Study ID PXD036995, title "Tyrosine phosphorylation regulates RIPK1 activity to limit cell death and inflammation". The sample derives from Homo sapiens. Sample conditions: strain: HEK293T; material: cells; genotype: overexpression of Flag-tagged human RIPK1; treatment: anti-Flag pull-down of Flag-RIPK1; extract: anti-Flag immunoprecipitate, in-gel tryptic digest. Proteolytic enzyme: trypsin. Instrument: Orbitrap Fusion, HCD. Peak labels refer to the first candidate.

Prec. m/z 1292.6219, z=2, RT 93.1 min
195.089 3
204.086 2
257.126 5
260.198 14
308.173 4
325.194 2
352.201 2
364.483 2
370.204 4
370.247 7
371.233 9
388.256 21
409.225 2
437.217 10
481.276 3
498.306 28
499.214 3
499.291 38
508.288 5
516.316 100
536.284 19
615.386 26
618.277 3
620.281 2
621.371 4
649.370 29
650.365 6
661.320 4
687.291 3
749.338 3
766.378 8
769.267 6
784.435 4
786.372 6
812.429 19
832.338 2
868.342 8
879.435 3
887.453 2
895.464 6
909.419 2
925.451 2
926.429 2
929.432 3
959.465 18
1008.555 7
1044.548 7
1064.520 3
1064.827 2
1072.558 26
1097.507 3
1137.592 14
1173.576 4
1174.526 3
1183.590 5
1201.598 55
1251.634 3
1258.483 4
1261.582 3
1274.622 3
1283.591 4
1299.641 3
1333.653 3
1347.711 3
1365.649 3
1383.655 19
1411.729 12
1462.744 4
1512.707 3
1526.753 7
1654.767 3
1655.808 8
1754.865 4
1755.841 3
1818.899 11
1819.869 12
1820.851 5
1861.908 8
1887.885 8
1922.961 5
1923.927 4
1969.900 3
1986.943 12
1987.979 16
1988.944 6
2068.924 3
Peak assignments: 195.089 b2 | 257.126 int QQ | 260.198 y2 | 308.173 b3 | 370.247 y3-H2O | 371.233 y3-NH3 | 388.256 y3 | 437.217 b4 | 498.306 y4-H2O | 499.291 y4-NH3 | 508.288 a5 | 516.316 y4 | 536.284 b5 | 615.386 y5 | 618.277 int PIDEY | 621.371 a6 | 649.370 b6 | 766.378 y6 | 784.435 a7 | 812.429 b7 | 929.432 y7 | 959.465 b8 | 1008.555 b9-CH4SO | 1072.558 b9 | 1137.592 b10-CH4SO | 1183.590 b10-H2O | 1201.598 b10 | 1365.649 y11-H2O | 1383.655 y11 | 1411.729 b12 | 1512.707 y12 | 1526.753 b13 | 1655.808 b14 | 1754.865 b15-CH4SO | 2068.924 b17
Possible peptides:
1. HGLEVIYM(+15.99)IEPIDEYC(+47.98)VQQLK, 90%
Modifications: oxidation on M8 and trioxidation on C16 | Chemical formula: C114H178N26O38S2 | Explained intensity: 71% | Measured neutral mass: 2583.229 Da